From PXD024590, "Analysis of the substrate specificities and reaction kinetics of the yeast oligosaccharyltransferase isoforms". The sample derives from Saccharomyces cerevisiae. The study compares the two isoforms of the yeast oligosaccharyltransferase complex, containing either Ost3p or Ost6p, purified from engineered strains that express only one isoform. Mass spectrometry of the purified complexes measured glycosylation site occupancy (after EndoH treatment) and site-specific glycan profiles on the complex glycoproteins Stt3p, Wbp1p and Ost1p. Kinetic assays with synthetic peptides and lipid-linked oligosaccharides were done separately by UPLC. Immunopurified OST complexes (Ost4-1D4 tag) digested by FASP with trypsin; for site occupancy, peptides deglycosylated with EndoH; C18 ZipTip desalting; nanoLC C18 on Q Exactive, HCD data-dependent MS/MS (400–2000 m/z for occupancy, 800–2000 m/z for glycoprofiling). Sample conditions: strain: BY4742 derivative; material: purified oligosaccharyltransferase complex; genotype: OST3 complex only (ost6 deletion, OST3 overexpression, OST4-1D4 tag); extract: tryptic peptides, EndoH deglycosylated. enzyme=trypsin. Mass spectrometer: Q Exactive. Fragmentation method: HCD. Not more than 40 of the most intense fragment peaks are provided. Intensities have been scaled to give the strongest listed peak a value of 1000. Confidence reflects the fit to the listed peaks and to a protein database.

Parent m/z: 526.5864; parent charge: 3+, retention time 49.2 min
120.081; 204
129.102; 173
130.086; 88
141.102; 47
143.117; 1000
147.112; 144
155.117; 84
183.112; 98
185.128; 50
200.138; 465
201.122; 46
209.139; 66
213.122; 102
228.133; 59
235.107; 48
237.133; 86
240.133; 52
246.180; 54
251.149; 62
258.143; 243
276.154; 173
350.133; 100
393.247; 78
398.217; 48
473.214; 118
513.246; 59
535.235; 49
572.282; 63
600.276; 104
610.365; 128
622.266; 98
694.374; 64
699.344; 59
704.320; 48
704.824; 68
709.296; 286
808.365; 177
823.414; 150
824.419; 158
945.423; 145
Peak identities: 147.112 = y1; 276.154 = y2; 535.235 = y5; 622.266 = y6; 709.296 = y7; 808.365 = y8; 945.423 = y9; 473.214 = y9²⁺; 704.320 = y13²⁺; 258.143 = b2; 129.102 = y1-H2O; 130.086 = y1-NH3; 240.133 = b2-H2O; 143.117 = a1; 209.139 = internal-HV-CO; 237.133 = internal-HV; 251.149 = internal-LH; 350.133 = internal-SDF; 398.217 = internal-FLH; 513.246 = internal-DFLH; 120.081 = imm(F); 704.824 = y13²⁺ 13C
Assignment: (cam)-LSDFLHVSSGSDEK (about even); else LSD(cam)FLHVSSGSDEK (less likely)
Measured neutral mass: 1576.737 Da